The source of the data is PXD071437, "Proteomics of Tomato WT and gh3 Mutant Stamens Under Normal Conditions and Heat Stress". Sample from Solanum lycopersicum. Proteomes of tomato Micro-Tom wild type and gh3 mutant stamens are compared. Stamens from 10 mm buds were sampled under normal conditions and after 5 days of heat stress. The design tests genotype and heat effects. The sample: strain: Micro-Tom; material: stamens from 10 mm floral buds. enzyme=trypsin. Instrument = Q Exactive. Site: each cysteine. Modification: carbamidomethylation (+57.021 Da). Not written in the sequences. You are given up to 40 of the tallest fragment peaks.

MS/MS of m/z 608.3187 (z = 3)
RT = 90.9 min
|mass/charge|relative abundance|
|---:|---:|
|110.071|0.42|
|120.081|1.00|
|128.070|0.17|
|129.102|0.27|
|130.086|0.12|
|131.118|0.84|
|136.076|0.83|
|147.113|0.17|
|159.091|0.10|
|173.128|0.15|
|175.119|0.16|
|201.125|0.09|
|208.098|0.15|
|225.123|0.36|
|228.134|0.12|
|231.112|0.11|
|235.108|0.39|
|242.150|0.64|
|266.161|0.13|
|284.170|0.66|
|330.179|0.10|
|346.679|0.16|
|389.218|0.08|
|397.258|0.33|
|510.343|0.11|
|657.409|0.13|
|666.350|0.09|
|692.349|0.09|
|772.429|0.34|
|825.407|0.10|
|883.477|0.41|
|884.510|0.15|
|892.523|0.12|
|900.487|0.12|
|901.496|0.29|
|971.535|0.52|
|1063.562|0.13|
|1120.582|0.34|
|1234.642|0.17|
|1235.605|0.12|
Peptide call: LQFSLNGYQDFLLHK
Reliability: 0.99
Monoisotopic mass: 1821.9414 Da
Error: -3.9 ppm
Bond coverage: 12 of 14
Precursor neutral mass: 1821.934 Da
Order not shown by the fragments: L1-Q2, S4-L5
Identified fragments:
110.071 → imm H
120.081 → imm F
129.102 → y1-H2O
130.086 → y1-NH3
136.076 → imm Y
147.113 → y1
173.128 → internal SL-CO
201.125 → internal SL
225.123 → b2-NH3
228.134 → internal LN
235.108 → internal FS
242.150 → b2
266.161 → y2-H2O
284.170 → y2
389.218 → b3
397.258 → y3
510.343 → y4
657.409 → y5
772.429 → y6
883.477 → y7-NH3
900.487 → y7
1063.562 → y8
1120.582 → y9
1234.642 → y10